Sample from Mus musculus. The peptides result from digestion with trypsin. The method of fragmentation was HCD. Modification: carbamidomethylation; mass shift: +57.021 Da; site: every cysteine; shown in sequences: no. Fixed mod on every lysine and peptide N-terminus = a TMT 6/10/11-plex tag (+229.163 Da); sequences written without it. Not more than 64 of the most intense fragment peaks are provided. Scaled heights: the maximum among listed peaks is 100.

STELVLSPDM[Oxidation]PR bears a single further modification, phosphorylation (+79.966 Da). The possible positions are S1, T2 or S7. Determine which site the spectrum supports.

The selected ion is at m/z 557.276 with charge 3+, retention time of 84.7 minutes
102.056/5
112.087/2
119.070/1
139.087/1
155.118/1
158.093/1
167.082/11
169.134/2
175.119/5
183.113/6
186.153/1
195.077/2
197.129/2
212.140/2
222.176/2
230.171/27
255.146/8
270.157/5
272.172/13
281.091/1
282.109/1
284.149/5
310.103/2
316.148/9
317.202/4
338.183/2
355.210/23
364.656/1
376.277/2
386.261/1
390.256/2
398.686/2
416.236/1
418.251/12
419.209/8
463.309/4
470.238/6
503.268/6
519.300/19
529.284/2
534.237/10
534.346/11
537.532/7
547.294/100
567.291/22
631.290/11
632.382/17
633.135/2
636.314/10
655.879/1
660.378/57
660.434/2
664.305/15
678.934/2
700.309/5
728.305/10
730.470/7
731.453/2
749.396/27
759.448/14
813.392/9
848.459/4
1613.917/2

Modification at S7 explains b3 at 547.294, b4 at 660.378 and b5 at 759.448; modification at T2 does not. With the modification on S7 there is a fit to b3 at 547.294, b4 at 660.378 and b5 at 759.448; with it on S1 there is not. STELVLS[Phospho]PDM[Oxidation]PR, modified at S7.

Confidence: 99%
Peak identities: 102.056 is imm. E; 112.087 is imm. R-NH3; 158.093 is y1-NH3; 175.119 is y1; 230.171 is whole tag; 255.146 is y2-NH3; 272.172 is y2; 281.091 is internal-LS[Phospho]; 284.149 is y5-CH4SO(2+); 316.148 is y5(2+); 317.202 is b1; 355.210 is y3-CH4SO; 390.256 is a2; 418.251 is b2; 419.209 is y3; 470.238 is y4-CH4SO; 519.300 is a3; 529.284 is b3-H2O; 534.237 is y4; 547.294 is b3; 567.291 is y5-CH4SO; 631.290 is y5; 632.382 is a4; 660.378 is b4; 700.309 is y6-H3PO4; 731.453 is a5; 759.448 is b5; 813.392 is y7-H3PO4